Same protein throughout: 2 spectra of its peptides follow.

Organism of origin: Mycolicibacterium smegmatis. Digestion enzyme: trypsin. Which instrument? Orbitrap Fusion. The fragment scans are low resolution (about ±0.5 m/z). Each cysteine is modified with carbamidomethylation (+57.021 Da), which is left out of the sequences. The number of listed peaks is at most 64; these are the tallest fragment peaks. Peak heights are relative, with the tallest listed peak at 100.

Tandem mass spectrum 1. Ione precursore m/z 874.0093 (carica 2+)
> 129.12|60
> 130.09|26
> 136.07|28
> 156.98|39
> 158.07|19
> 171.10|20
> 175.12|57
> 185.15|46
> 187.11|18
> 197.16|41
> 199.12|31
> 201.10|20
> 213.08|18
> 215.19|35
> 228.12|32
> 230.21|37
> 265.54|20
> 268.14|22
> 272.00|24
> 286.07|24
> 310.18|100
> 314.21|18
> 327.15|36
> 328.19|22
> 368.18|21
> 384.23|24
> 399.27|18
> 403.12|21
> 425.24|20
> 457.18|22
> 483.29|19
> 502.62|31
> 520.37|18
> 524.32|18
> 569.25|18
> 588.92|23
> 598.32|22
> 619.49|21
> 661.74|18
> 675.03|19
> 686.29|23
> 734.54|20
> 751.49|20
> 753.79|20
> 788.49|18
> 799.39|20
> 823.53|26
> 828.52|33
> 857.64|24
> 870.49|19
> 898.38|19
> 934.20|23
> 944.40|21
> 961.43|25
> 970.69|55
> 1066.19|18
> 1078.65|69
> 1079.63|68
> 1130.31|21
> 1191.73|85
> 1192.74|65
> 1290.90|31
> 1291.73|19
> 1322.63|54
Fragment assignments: 175.12 is y_1, 520.37 is y_4, 734.54 is y_6, 1078.65 is y_10, 1191.73 is y_11, 1290.90 is y_12, 823.53 is y_15^2+, 230.21 is b_2, 457.18 is b_4, 213.08 is b_2-NH3, 327.15 is b_3-NH3, 1192.74 is y_11 iso1, 1291.73 is y_12 iso1
Putative IDs:
- TKNLVLGTSVLTPTFR [0.99]

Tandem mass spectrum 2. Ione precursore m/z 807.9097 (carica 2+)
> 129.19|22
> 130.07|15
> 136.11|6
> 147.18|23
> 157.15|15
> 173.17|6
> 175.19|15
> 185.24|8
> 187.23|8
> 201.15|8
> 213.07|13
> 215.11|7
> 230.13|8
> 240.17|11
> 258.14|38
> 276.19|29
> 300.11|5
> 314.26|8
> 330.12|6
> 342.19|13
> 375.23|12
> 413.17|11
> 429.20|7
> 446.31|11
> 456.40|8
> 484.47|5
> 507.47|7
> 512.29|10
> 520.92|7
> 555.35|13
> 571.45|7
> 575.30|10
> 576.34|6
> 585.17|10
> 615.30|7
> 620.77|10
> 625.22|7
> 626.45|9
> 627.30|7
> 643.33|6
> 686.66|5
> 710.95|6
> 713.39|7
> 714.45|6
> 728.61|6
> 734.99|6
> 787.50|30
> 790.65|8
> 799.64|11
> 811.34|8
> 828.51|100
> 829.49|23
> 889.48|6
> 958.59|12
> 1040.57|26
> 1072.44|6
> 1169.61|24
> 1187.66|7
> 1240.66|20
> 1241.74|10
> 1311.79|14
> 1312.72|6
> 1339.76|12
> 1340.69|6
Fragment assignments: 147.18 is y_1, 276.19 is y_2, 375.23 is y_3, 446.31 is y_4, 575.30 is y_5, 787.50 is y_7, 456.40 is b_3, 555.35 is b_4, 626.45 is b_5, 713.39 is b_6, 828.51 is b_7, 1040.57 is b_9, 520.92 is b_9^2+, 1169.61 is b_10, 1240.66 is b_11, 1339.76 is b_12, 734.99 is b_13^2+, 258.14 is y_2-H2O, 429.20 is y_4-NH3, 571.45 is y_11-H2O^2+, 129.19 is a_1 or y_1-H2O, 829.49 is b_7 iso1, 1241.74 is b_11 iso1, 1340.69 is b_12 iso1
Putative IDs:
- RWIVASDPDEAVEK [0.99]

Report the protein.
F420-dependent glucose-6-phosphate dehydrogenase (fgd, A0QQJ4).

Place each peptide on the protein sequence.
TKNLVLGTSVLTPTFR (65-80), RWIVASDPDEAVEK (283-296).

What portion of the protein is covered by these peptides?
Coverage = 30/336 residues = 9%.